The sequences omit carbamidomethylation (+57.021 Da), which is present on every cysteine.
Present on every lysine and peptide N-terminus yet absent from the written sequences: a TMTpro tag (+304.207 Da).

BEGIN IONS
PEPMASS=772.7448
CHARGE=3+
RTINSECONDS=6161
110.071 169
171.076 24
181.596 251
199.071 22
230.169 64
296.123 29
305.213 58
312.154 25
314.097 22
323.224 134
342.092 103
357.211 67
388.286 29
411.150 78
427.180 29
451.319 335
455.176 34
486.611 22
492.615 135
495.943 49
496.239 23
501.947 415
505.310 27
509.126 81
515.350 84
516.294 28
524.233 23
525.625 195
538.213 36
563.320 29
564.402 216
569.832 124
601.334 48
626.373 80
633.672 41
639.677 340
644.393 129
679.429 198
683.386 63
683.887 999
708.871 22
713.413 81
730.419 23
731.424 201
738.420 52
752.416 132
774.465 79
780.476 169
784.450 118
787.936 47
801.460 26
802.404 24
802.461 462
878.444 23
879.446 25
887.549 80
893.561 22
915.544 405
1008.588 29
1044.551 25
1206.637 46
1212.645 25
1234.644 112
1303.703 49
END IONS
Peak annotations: 802.461 b5, 915.544 b6, 451.319 y1, 564.402 y2, 731.424 b4, 679.429 y3, 780.476 y4, 644.393 b3, 784.450 b5-18, 515.350 b2, 713.413 b4-18, 509.126 PS(ph)ED internal, 887.549 a6, 774.465 a5, 305.213 whole tag, 1303.703 y9-98, 787.936 y12-98^2, 1008.588 y6, 893.561 y5
Candidates, best first:
#1 PLESALPS(ph)EDLTDLK [0.99]
Error: -1.4 ppm
Explained intensity: 40%
Cleavages seen: 11 of 14
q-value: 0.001
Source protein: Ryanodine receptor 2 (Ryr2, E9Q401)
Species: Mus musculus
Precursor neutral mass: 2315.213 Da

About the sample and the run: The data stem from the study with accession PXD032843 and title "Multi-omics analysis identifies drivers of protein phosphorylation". The biological material was derived from Mus musculus. The study asks which genetic factors drive protein phosphorylation across genetically diverse mice. Heart, kidney and liver from one male and one female mouse of each of 58 Collaborative Cross strains were profiled for proteins, phosphopeptides and transcripts. Phosphorylation QTL were mapped and mediation analysis identified kinases and other regulators. Each run is a TMT multiplex of many mice. Sample details: strain: Collaborative Cross strains (mixed in multiplex); material: heart; treatment: fasted 6 hours; extract: Fe-NTA phosphopeptide enrichment; multiplexed samples: male and female mice of 58 Collaborative Cross strains plus pooled reference. Proteins were cut into peptides with trypsin. Fragmentation type: HCD.